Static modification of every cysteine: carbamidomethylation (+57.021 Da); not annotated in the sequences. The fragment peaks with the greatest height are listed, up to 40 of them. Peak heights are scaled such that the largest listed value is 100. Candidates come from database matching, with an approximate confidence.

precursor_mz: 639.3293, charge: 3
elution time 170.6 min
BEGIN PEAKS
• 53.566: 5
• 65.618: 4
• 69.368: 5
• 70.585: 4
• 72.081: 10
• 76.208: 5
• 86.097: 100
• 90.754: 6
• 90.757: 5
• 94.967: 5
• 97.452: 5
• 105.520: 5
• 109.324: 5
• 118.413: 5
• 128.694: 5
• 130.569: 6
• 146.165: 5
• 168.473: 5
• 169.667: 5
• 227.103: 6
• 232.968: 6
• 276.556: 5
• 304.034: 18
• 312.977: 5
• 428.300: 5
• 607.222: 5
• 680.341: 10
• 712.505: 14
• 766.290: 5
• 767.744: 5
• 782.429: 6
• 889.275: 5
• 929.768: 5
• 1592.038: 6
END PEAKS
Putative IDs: no reliable match

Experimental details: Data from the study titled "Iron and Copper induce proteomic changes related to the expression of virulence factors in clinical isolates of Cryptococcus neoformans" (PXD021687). The sample material stems from Cryptococcus neoformans VNI. Sample details: strain: clinical isolate 2807 (VNI); material: cytoplasmic protein extract of yeast cells; medium: minimal medium. The digest was prepared with trypsin. Spectra from Q Exactive HF.